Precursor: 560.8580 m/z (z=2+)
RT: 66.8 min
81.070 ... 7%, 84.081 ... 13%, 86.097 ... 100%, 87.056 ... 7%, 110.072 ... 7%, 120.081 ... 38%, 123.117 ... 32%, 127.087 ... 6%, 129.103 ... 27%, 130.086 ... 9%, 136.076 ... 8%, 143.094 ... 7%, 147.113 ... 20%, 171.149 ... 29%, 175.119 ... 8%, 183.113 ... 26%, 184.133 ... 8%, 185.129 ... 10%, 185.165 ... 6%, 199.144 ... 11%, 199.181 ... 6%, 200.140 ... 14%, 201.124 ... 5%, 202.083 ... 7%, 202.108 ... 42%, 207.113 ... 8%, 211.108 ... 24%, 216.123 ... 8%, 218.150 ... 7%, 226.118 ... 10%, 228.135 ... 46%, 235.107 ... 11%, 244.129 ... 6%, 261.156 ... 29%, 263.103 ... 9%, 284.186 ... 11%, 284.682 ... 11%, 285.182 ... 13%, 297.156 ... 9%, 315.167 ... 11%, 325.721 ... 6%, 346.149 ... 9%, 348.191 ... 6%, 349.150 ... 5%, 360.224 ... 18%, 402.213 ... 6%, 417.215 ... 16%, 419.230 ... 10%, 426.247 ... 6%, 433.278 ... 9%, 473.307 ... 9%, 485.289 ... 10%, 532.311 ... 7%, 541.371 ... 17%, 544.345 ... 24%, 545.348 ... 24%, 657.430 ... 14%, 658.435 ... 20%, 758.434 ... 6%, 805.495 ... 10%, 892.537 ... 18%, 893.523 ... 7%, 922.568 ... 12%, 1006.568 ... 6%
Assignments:
mz,ion
147.113,y1 +K
218.150,y2 +A
541.371,y5 +PIL
433.278,y8 2+ +PNL
922.568,y9 +G
199.144,b2 +VV
129.103,y1-H2O
130.086,y1-NH3
200.140,y2-H2O
201.124,y2-NH3
171.149,a2
84.081,immonium K-NH3
86.097,immonium L/I
87.056,immonium N
Top hit: VVGPNLPILAK (near certain, 99%)
Chemical formula: C53H93N13O13
Precursor mass error: -0.1 ppm
Backbone bonds with an ion: 5 of 10
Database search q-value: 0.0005
From protein: Butyrophilin-like protein 2 (Btnl2, O70355)
Precursor neutral mass: 1119.701 Da
Order taken from the database: P4-L6, P7-L9
Probably mixed in: LNSFIALVNK, 2+, precursor 559.83. Ions: b2 228.135, y2 261.156, b3 315.167, y3 360.224, y4 473.307, y5 544.345, y6 657.430

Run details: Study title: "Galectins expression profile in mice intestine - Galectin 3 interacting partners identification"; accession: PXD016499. Sample source (organism): Mus musculus. Sample details: strain: C57BL/6; material: jejunum enterocytes. The proteins underwent trypsin digestion. Fragment ions were generated by HCD.